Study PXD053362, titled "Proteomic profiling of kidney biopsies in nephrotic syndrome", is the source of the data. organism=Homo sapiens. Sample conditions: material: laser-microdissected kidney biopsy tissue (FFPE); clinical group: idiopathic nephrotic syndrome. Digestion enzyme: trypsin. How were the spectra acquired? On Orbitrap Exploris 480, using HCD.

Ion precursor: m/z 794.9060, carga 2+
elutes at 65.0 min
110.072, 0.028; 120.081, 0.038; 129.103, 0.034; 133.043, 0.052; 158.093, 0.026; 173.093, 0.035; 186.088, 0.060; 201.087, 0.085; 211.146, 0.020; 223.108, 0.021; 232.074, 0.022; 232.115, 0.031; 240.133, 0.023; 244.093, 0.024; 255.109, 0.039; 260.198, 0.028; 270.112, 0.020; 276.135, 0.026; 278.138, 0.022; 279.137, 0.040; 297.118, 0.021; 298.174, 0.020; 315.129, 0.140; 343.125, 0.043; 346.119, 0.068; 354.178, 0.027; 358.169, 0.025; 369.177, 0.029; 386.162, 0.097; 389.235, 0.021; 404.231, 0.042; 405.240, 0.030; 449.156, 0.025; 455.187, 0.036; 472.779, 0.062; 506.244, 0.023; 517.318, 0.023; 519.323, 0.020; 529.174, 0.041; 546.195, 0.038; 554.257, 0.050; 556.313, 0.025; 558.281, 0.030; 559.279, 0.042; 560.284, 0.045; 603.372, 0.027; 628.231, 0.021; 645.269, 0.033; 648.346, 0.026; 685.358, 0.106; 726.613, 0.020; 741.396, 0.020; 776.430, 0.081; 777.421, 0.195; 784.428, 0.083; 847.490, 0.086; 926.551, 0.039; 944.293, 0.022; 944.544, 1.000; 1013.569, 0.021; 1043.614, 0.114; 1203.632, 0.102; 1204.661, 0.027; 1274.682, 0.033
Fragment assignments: 389.235 = y3+ +E(+14.02)VK, 603.372 = y5+ +TI, 847.490 = y7+ +PF, 944.544 = y8+ +P, 472.779 = y8++, 1043.614 = y9+ +V, 1203.632 = y10+ +C(+57.02), 1274.682 = y11+ +A, 201.087 = b2+ +AE, 315.129 = b3+ +N, 386.162 = b4+ +A, 546.195 = b5+ +C(+57.02), 645.269 = b6+ +V, 129.103 = y1-H2O+, 926.551 = y8-H2O+, 297.118 = b3-H2O+, 529.174 = b5-NH3+, 628.231 = b6-NH3+, 173.093 = a2+, 358.169 = a4+, 158.093 = int NA-CO, 186.088 = int NA, 232.074 = int AC(+57.02), 244.093 = int EN, 346.119 = int NAC(+57.02), 556.313 = int PPFTI, 120.081 = F immonium, 133.043 = C(cam) immonium
Match: AENAC(+57.02)VPPFTIE(+14.02)VK
Estimated confidence: 60%
Alternatives: AENAC(+57.02)VPPFTIEVK(+14.02) (10%); something unlisted (30%)